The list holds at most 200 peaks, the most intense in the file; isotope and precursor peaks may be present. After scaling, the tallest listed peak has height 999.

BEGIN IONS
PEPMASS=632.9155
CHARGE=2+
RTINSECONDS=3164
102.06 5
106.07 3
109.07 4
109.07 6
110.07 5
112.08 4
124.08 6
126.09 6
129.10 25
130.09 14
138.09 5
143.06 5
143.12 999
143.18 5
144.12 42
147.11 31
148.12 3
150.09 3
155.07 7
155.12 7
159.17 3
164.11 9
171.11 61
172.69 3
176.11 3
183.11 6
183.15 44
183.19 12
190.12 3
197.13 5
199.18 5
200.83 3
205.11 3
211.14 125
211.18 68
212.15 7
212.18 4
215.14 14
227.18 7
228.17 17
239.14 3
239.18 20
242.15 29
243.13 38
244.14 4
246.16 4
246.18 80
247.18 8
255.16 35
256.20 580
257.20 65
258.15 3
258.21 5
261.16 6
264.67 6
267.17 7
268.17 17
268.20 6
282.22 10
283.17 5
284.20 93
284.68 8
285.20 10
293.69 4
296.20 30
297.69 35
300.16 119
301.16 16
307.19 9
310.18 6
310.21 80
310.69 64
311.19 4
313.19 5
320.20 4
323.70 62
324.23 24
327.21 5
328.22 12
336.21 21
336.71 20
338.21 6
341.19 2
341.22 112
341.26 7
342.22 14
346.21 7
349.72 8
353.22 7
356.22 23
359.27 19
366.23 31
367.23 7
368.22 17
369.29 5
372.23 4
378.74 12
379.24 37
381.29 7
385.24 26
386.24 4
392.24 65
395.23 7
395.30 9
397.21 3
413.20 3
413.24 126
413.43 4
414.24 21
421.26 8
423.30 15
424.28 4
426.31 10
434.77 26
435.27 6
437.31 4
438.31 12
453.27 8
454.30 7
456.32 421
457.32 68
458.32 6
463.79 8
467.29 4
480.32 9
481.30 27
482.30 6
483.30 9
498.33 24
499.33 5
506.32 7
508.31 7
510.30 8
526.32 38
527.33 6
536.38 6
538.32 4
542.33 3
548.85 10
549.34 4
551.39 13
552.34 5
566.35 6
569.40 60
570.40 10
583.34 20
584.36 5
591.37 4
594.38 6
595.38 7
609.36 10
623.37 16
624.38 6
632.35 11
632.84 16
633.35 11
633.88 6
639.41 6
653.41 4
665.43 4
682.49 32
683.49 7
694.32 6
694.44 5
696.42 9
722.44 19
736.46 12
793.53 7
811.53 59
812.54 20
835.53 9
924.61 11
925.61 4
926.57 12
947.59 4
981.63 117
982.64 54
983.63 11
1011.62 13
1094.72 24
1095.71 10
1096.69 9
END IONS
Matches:
1. [+57.0215]-LLGIEILPLVK, 90%
Modifications: carbamidomethylation on the N-terminus; Molecular formula: C61H109N13O15; Precursor error: -0.1 ppm; Matched intensity: 73%; Stretches of unproven order: none
Peak annotations: 147.11 is y_1; 246.18 is y_2; 359.27 is y_3; 456.32 is y_4; 569.40 is y_5; 682.49 is y_6; 811.53 is y_7; 924.61 is y_8; 981.63 is y_9; 1094.72 is y_10; 171.11 is b_1; 284.20 is b_2; 341.22 is b_3; 454.30 is b_4; 583.34 is b_5; 696.42 is b_6; 129.10 is y_1-H2O; 130.09 is y_1-NH3; 228.17 is y_2-H2O; 438.31 is y_4-H2O; 143.12 is a_1; 256.20 is a_2; 426.31 is a_4; 183.15 is internal LP-CO; 199.18 is internal IL-CO; 211.14 is internal LP; 215.14 is internal IE-CO; 227.18 is internal IL; 243.13 is internal IE; 300.16 is internal GIE; 310.21 is internal PLV; 324.23 is internal ILP; 338.21 is internal IEI-H2O; 356.22 is internal IEI; 413.24 is internal LGIE; 423.30 is internal LPLV; 437.31 is internal ILPL; 453.27 is internal EILP; 102.06 is Imm-E; 144.12 is a_1 M+1; 148.12 is y_1 M+1; 212.15 is internal LP M+1; 244.14 is internal IE M+1; 247.18 is y_2 M+1; 257.20 is a_2 M+1; 258.21 is a_2 M+2; 285.20 is b_2 M+1; 301.16 is internal GIE M+1; 342.22 is b_3 M+1; 414.24 is internal LGIE M+1; 457.32 is y_4 M+1; 458.32 is y_4 M+2; 570.40 is y_5 M+1; 683.49 is y_6 M+1; 812.54 is y_7 M+1; 925.61 is y_8 M+1; 982.64 is y_9 M+1

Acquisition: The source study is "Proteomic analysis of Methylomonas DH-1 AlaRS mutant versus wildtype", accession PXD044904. The sample derives from Methylomonas sp. Conditions of this sample: strain: DH-1; material: cells; medium: nitrate mineral salts medium with 20% methane. The protease here was trypsin. Run on Q Exactive Plus, fragmented with HCD.